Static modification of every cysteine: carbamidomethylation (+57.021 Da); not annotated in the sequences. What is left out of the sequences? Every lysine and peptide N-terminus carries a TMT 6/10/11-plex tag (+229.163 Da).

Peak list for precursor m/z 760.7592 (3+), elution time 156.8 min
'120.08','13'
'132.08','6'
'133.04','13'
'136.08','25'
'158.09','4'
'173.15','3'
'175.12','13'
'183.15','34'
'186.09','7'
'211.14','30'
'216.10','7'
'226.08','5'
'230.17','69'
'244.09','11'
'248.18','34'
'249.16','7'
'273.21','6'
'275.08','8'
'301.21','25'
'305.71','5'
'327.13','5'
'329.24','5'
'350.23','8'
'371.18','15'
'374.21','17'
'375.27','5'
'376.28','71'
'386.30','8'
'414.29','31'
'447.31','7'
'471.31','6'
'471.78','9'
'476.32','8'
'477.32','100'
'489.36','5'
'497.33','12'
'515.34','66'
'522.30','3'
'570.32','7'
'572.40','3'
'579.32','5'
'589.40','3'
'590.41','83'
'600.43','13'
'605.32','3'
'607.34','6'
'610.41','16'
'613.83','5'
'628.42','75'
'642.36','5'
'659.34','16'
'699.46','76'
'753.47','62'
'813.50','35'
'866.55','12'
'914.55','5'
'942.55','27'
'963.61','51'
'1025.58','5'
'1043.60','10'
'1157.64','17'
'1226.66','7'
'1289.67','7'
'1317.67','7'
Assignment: AITIANQ[Deamidated]TNCPLYITK
Match confidence: 99%
Not ruled out: none in contention
Elemental formula: C96[13C]8H172N22[15N]2O30S
Calculated mass: 2279.2601 Da
Precursor mass error: -1.9 ppm
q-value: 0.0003
From protein: Dihydropyrimidinase-related protein 2 (DPYSL2, Q16555)
Residues: 239-254
Neutral mass: 2279.256 Da
Labelled peaks: {"477.32": "y2", "590.41": "y3", "699.46": "b5", "628.42": "b4", "376.28": "y1", "230.17": "intact tag", "515.34": "b3", "753.47": "y4", "963.61": "y6", "813.50": "b6", "183.15": "internal PL-CO", "414.29": "b2", "211.14": "internal PL", "942.55": "b7", "136.08": "imm(Y)", "301.21": "b1", "1157.64": "b9", "374.21": "internal PLY", "610.41": "b4-H2O", "371.18": "internal CPL", "600.43": "a4", "133.04": "imm(C(cam))", "866.55": "y5", "497.33": "b3-H2O", "244.09": "internal NQ[Deamidated]", "1043.60": "b8", "386.30": "a2", "275.08": "internal NC", "216.10": "internal TN", "186.09": "internal AN", "1317.67": "b10", "1289.67": "a10", "273.21": "a1", "914.55": "a7", "1025.58": "b8-H2O", "158.09": "internal AN-CO", "572.40": "y3-H2O"}

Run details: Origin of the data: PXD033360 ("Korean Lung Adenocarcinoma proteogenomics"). This one is from Homo sapiens. Recorded for this sample: material: lung tissue; clinical group: never-smoker lung adenocarcinoma without EGFR or ALK alteration; extract: tryptic peptides, high-pH reversed-phase fraction, global proteome; fraction: 11. Proteolysis: trypsin. Fragment spectra were generated by HCD and measured on Q Exactive.